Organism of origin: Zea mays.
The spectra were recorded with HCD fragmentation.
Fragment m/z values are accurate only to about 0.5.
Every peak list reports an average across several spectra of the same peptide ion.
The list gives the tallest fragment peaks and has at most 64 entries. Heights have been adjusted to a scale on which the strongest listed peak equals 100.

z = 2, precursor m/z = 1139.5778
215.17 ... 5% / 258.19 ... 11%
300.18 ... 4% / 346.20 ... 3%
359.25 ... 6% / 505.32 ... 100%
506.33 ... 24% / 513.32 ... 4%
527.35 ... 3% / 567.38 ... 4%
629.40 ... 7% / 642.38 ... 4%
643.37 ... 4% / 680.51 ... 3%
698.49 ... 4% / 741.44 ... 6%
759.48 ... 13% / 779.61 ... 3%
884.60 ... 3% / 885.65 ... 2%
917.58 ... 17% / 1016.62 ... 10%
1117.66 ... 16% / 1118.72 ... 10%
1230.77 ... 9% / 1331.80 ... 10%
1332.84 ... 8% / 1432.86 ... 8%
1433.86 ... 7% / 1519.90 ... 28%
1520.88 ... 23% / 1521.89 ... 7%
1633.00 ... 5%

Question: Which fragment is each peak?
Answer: 505.32 is y4, 917.58 is y8, 1016.62 is y9 +V, 1117.66 is y10 +T, 1230.77 is y11 +L, 1331.80 is y12 +T, 1432.86 is y13 +T, 1519.90 is y14 +S, 1633.00 is y15 +I, 215.17 is b2 +VD, 759.48 is b7, 629.40 is b6-NH3, 741.44 is b7-H2O, 506.33 is y4 isotope, 1118.72 is y10 isotope, 1332.84 is y12 isotope, 1433.86 is y13 isotope, 1520.88 is y14 isotope

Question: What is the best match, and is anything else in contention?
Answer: VDTESNISTTLTVLDALPC[+57.0215]TK, 99%

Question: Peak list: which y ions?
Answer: y4, y8, y9, y10, y11, y12, y13, y14 and y15.

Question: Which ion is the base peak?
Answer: The ion observed at m/z 505.32 is y4. It represents the last 4 residues (PCTK), charge 1+.